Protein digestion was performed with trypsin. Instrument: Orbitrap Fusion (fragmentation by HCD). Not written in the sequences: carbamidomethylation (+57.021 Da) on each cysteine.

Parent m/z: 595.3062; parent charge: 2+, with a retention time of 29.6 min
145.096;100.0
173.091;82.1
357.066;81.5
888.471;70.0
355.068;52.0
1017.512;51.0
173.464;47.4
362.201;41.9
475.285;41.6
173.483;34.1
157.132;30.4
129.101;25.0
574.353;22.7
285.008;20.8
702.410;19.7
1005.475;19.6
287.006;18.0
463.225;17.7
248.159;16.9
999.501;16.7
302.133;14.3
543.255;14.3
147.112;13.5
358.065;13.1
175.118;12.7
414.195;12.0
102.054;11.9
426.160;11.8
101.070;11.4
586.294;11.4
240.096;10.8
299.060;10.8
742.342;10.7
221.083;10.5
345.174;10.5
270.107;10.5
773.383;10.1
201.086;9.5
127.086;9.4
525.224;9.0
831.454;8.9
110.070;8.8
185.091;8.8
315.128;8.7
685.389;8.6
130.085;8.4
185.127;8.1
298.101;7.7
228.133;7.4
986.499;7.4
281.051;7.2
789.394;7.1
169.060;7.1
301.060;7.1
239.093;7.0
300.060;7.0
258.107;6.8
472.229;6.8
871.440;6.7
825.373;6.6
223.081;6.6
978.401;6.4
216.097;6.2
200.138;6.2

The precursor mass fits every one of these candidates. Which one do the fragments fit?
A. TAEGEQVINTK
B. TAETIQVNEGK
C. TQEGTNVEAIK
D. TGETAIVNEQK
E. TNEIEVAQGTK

The answer is TAEGEQVINTK, option A. Per candidate, the matched b and y ions number 11 for A, 5 for B, 2 for C, 1 for D and 3 for E.

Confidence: 99%
Annotation: immonium Q = 101.070; immonium E = 102.054; y1-H2O = 129.101; y1-NH3 = 130.085; a2 = 145.096; y1 = 147.112; b2 = 173.091; internal QV-CO = 200.138; internal AE = 201.086; internal NT = 216.097; internal QV = 228.133; internal EQ-H2O = 240.096; y2 = 248.159; internal EQ = 258.107; b3 = 302.133; internal GEQ = 315.128; y3-NH3 = 345.174; y3 = 362.201; internal GEQV = 414.195; y4 = 475.285; y5 = 574.353; precursor-H2O²⁺ = 586.294; y6-NH3 = 685.389; y6 = 702.410; y7 = 831.454; y8-NH3 = 871.440; y8 = 888.471; y9-H2O = 999.501; y9 = 1017.512